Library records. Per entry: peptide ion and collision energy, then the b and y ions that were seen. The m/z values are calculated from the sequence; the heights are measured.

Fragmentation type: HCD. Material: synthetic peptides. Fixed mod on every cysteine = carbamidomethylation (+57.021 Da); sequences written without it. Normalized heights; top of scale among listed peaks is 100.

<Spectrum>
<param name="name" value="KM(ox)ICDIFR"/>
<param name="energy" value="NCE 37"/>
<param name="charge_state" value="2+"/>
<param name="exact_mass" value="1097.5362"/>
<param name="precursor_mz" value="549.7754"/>
<mz>175.119 275.130 276.138 322.187 355.668 389.222 412.210 435.271 549.252 550.298 664.279 710.329 777.363 823.413 924.432 970.448</mz>
<rel_int>29 1 9 10 1 1 1 50 1 22 3 60 1 100 1 15</rel_int>
<ion>"y(1)" "b(4) 2+" "b(2)" "y(2)" "y(5) 2+" "b(3)" "y(6) 2+" "y(3)" "b(4)" "y(4)" "b(5)" "y(5)" "b(6)" "y(6)" "b(7)" "y(7)"</ion>
</Spectrum>

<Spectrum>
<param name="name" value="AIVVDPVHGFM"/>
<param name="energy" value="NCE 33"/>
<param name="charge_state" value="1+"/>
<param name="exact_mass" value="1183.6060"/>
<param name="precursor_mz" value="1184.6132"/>
<mz>185.128 284.197 383.265 491.207 498.292 595.345 687.328 694.413 802.355 831.472 888.494 1035.562</mz>
<rel_int>24 35 7 100 14 6 58 8 10 14 14 6</rel_int>
<ion>"b(2)" "b(3)" "b(4)" "y(4)" "b(5)" "b(6)" "y(6)" "b(7)" "y(7)" "b(8)" "b(9)" "b(10)"</ion>
</Spectrum>

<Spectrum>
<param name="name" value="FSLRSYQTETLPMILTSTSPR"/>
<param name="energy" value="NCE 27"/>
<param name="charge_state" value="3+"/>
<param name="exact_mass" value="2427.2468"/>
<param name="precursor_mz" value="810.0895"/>
<mz>175.119 272.172 359.204 460.251 492.251 547.283 551.800 556.772 607.296 608.342 648.331 663.838 712.364 761.415 777.885 834.427 874.499 882.447 983.495 1005.540 1102.593 1112.537 1213.585 1316.724 1326.669</mz>
<rel_int>4 8 13 11 5 21 45 6 17 3 38 4 4 35 4 5 22 12 4 12 100 7 17 4 38</rel_int>
<ion>"y(1)" "y(2)" "y(3)" "y(4)" "b(8) 2+" "y(5)" "y(10) 2+" "b(9) 2+" "b(10) 2+" "y(11) 2+" "y(6)" "b(11) 2+" "b(12) 2+" "y(7)" "b(13) 2+" "b(14) 2+" "y(8)" "b(7)" "b(8)" "y(9)" "y(10)" "b(9)" "b(10)" "y(12)" "b(11)"</ion>
</Spectrum>

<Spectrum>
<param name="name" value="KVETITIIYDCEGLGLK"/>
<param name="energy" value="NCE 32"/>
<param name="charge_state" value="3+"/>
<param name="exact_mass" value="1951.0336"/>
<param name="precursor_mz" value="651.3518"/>
<mz>147.113 228.171 260.197 317.218 336.700 357.213 388.702 393.242 430.302 446.216 458.261 487.324 527.747 571.345 584.289 616.366 672.393 776.397 785.477 846.929 891.424 898.561 1054.487 1167.571 1176.651 1280.656</mz>
<rel_int>21 1 6 35 2 5 4 2 8 3 7 36 7 23 2 20 50 55 97 3 90 31 100 17 1 2</rel_int>
<ion>"y(1)" "b(2)" "y(2)" "y(3)" "b(6) 2+" "b(3)" "y(7) 2+" "b(7) 2+" "y(4)" "y(8) 2+" "b(4)" "y(5)" "y(9) 2+" "b(5)" "y(10) 2+" "y(6)" "b(6)" "y(7)" "b(7)" "b(15) 2+" "y(8)" "b(8)" "y(9)" "y(10)" "b(10)" "y(11)"</ion>
</Spectrum>

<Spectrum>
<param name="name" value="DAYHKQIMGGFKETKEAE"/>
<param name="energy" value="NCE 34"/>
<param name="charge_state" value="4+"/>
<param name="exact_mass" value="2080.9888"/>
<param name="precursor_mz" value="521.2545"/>
<mz>148.060 187.071 219.098 308.148 348.140 350.135 372.177 417.714 428.719 447.224 476.235 487.194 491.248 494.239 502.578 519.759 532.608 536.261 548.269 551.261 577.283 578.294 578.959 613.790 615.289 621.973 624.795 632.649 645.652 656.328 670.332 688.843 706.325 734.361 743.347 798.409 834.420 856.431 948.470 1095.532</mz>
<rel_int>100 23 23 2 2 2 12 8 10 1 10 8 5 4 2 5 5 2 37 2 19 37 14 31 14 3 4 26 2 6 9 2 14 4 9 9 5 3 4 3</rel_int>
<ion>"y(1)" "b(2)" "y(2)" "b(5) 2+" "y(3)" "b(3)" "b(6) 2+" "y(7) 2+" "b(7) 2+" "y(12) 3+" "y(4)" "b(4)" "y(8) 2+" "b(8) 2+" "b(13) 3+" "y(9) 2+" "y(14) 3+" "b(14) 3+" "y(10) 2+" "b(10) 2+" "y(5)" "y(15) 3+" "b(15) 3+" "y(11) 2+" "b(5)" "b(16) 3+" "b(11) 2+" "y(16) 3+" "b(17) 3+" "y(17) 3+" "y(12) 2+" "b(12) 2+" "y(6)" "y(13) 2+" "b(6)" "y(14) 2+" "y(7)" "b(7)" "y(16) 2+" "y(10)"</ion>
</Spectrum>

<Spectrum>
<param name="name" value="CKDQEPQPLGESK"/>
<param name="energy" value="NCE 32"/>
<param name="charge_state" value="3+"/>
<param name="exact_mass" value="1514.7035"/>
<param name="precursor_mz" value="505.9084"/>
<mz>147.113 234.145 266.613 289.133 315.676 331.134 363.187 379.661 404.160 420.209 428.232 443.690 492.216 532.218 533.293 630.346 661.261 758.314 855.457 886.372</mz>
<rel_int>3 13 1 5 17 6 2 15 5 21 8 3 1 9 11 100 28 4 6 4</rel_int>
<ion>"y(1)" "y(2)" "b(4) 2+" "b(2)" "y(6) 2+" "b(5) 2+" "y(3)" "b(6) 2+" "b(3)" "y(4)" "y(8) 2+" "b(7) 2+" "b(8) 2+" "b(4)" "y(5)" "y(6)" "b(5)" "b(6)" "y(8)" "b(7)"</ion>
</Spectrum>

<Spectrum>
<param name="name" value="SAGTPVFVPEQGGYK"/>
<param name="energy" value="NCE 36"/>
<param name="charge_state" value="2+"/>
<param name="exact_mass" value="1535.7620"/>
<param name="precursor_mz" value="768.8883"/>
<mz>147.113 159.076 216.098 310.176 317.146 367.198 389.690 414.198 424.219 439.224 513.267 552.278 610.819 660.335 661.343 681.320 759.404 778.373 877.441 1024.510 1123.578 1220.631</mz>
<rel_int>4 36 22 3 8 4 2 1 17 1 1 15 1 1 1 5 1 100 14 15 4 9</rel_int>
<ion>"y(1)" "b(2)" "b(3)" "y(2)" "b(4)" "y(3)" "y(7) 2+" "b(5)" "y(4)" "y(8) 2+" "b(6)" "y(5)" "y(11) 2+" "b(7)" "y(12) 2+" "y(6)" "b(8)" "y(7)" "y(8)" "y(9)" "y(10)" "y(11)"</ion>
</Spectrum>

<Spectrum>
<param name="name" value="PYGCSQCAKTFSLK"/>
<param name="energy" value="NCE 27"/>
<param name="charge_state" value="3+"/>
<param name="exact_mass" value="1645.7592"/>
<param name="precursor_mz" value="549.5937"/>
<mz>147.113 260.197 261.123 318.145 347.229 477.758 478.175 494.297 541.787 565.208 585.303 595.345 665.318 693.829 723.440 750.834 775.361 794.477 924.334 954.508 1052.429 1082.566 1169.598</mz>
<rel_int>15 3 14 3 3 3 2 2 2 2 8 6 14 100 5 2 75 4 2 7 1 1 2</rel_int>
<ion>"y(1)" "y(2)" "b(2)" "b(3)" "y(3)" "y(8) 2+" "b(4)" "y(4)" "y(9) 2+" "b(5)" "y(10) 2+" "y(5)" "y(11) 2+" "y(12) 2+" "y(6)" "b(13) 2+" "y(13) 2+" "y(7)" "b(8)" "y(8)" "b(9)" "y(9)" "y(10)"</ion>
</Spectrum>

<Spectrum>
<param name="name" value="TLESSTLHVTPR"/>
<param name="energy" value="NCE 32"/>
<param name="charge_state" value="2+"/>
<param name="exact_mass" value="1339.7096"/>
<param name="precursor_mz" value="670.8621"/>
<mz>175.119 215.139 272.172 344.182 361.719 373.219 412.243 431.214 455.759 472.288 499.275 518.246 563.796 609.347 619.293 620.338 722.431 732.377 823.478 869.436 910.510 968.505 997.543 1069.552 1126.585 1239.669</mz>
<rel_int>14 70 28 15 3 46 5 5 7 31 27 1 33 70 1 13 27 1 31 11 39 7 81 5 100 2</rel_int>
<ion>"y(1)" "b(2)" "y(2)" "b(3)" "y(6) 2+" "y(3)" "y(7) 2+" "b(4)" "y(8) 2+" "y(4)" "y(9) 2+" "b(5)" "y(10) 2+" "y(5)" "b(6)" "y(11) 2+" "y(6)" "b(7)" "y(7)" "b(8)" "y(8)" "b(9)" "y(9)" "b(10)" "y(10)" "y(11)"</ion>
</Spectrum>

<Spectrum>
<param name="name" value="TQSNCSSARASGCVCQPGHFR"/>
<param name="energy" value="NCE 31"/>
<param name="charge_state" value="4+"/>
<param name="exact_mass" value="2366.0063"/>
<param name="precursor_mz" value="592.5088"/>
<mz>175.119 230.114 307.164 317.146 451.208 459.246 511.238 516.268 613.320 646.282 684.275 684.297 688.303 713.307 741.379 766.354 845.388 888.904 901.410 968.920</mz>
<rel_int>10 38 22 5 7 8 5 11 100 13 22 22 9 62 16 17 17 17 16 16</rel_int>
<ion>"y(1)" "b(2)" "y(5) 2+" "b(3)" "y(7) 2+" "y(3)" "y(13) 3+" "y(4)" "y(5)" "y(17) 3+" "b(13) 2+" "y(18) 3+" "y(12) 2+" "y(19) 3+" "y(6)" "y(13) 2+" "y(15) 2+" "y(16) 2+" "y(7)" "y(17) 2+"</ion>
</Spectrum>

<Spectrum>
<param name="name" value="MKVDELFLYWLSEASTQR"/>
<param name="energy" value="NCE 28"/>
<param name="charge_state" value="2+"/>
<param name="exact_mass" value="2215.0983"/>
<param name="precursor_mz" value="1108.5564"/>
<mz>260.143 359.211 474.238 562.294 603.281 716.365 778.369 863.431 863.433 891.453 976.517 1077.532 1139.581 1240.596 1353.680 1438.744 1500.748</mz>
<rel_int>21 11 6 9 10 35 49 28 28 42 32 100 24 96 47 10 53</rel_int>
<ion>"b(2)" "b(3)" "b(4)" "y(5)" "b(5)" "b(6)" "y(7)" "b(14) 2+" "b(7)" "y(8)" "b(8)" "y(9)" "b(9)" "y(10)" "y(11)" "b(11)" "y(12)"</ion>
</Spectrum>